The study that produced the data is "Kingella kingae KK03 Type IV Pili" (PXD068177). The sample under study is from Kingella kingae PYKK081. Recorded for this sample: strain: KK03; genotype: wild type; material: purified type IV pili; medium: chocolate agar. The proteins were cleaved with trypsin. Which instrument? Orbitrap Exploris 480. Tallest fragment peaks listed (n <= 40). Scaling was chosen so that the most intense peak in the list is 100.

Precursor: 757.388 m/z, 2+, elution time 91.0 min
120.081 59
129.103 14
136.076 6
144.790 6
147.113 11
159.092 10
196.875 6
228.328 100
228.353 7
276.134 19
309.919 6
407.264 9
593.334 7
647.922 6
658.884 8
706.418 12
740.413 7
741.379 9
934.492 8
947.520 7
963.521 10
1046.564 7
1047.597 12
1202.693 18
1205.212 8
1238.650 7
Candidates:
  GAFFQQELGEFLK, confident, 99%
Share of listed intensity explained: 39%
Cleavages seen: 6 of 12
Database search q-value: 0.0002
From protein: Membrane-bound lytic murein transglycosylase B (mltB, A0AAX2J457)
Precursor neutral mass: 1512.761 Da
Labelled peaks:
120.081 59 immonium F
129.103 14 y1-H2O
136.076 6 ?
144.790 6 ?
147.113 11 y1
159.092 10 ?
196.875 6 ?
228.328 100 ?
228.353 7 ?
276.134 19 b3
309.919 6 ?
407.264 9 y3
593.334 7 y5
647.922 6 ?
658.884 8 ?
706.418 12 y6
740.413 7 ?
741.379 9 ?
934.492 8 ?
947.520 7 ?
963.521 10 y8
1046.564 7 ?
1047.597 12 ?
1202.693 18 ?
1205.212 8 ?
1238.650 7 y10